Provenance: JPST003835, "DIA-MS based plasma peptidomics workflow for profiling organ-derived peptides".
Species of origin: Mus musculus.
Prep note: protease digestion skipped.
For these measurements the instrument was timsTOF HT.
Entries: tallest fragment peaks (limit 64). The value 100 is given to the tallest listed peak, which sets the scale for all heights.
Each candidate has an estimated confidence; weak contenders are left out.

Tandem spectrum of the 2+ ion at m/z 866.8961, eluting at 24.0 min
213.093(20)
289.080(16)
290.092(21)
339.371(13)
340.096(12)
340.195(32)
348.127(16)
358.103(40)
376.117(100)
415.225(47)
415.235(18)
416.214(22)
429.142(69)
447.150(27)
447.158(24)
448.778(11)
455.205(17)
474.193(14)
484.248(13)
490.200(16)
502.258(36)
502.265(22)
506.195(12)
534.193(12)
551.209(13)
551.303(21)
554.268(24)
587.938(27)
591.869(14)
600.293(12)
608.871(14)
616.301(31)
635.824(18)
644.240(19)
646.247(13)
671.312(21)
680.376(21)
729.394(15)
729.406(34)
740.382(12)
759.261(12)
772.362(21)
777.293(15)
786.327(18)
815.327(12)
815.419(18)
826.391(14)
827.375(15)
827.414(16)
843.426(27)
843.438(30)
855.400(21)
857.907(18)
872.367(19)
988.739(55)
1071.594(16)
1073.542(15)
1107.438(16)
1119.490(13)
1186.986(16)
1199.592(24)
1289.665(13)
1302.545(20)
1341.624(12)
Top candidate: (ac)-MDSASQDINLNSPNKG - 99%
Monoisotopic mass: 1731.7734 Da; Share of listed intensity explained: 39%; Cleavages seen: 9 of 15; Species: Mus musculus
Peak labels:
376.117: b3
429.142: b4-H2O
415.225: y4
358.103: b3-H2O
340.195: internal PNK
616.301: y6
843.426: y8
447.158: b4
1199.592: y11
502.265: y5
644.240: b6-H2O
289.080: b2
348.127: a3
729.394: y7
826.391: y8-NH3
484.248: y5-H2O
534.193: b5
600.293: y11(2+)
759.261: b7-H2O